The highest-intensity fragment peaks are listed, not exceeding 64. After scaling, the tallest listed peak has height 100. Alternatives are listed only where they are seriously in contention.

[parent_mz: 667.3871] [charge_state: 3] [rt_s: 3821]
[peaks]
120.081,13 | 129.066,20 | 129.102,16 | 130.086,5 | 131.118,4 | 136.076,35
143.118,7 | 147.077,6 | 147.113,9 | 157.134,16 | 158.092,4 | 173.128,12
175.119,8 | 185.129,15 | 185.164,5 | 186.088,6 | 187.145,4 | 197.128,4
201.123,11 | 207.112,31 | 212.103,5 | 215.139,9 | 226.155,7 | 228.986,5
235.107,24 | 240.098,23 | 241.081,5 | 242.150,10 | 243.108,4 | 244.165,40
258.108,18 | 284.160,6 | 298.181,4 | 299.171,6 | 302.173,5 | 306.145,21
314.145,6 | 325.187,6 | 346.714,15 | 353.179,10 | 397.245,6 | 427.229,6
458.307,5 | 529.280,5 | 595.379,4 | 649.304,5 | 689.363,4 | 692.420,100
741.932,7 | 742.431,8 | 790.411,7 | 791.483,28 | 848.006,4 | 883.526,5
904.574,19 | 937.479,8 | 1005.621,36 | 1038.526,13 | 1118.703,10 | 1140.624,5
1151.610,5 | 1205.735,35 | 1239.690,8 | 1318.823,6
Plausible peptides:
1. AYALVSALGGK[Methyl]VDLGVEVPK (prob. 0.20)
2. AYALVSALGGKVD[Methyl]LGVEVPK (prob. 0.10)
3. AYALVSALGGKVDLGVE[Methyl]VPK (prob. 0.05)
Localization is not certain.
Peaks accounted for (top candidate):
* 244.165 = y2
* 136.076 = immonium Y
* 207.112 = a2
* 235.107 = b2
* 306.145 = b3
* 129.102 = y1-H2O
* 242.150 = int ALG
* 147.113 = y1
* 742.431 = y15++ M+1
* 226.155 = y2-H2O
* 741.932 = y15++
* 299.171 = int ALGG
* 883.526 = y18++
* 130.086 = y1-NH3
* 848.006 = y17++

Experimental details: Experimental condition: organism: Metallosphaera javensis; material: whole cells; treatment: none (host monoculture). Proteolysis: trypsin. For these measurements the instrument was Orbitrap Exploris 480 and fragmentation was done by HCD.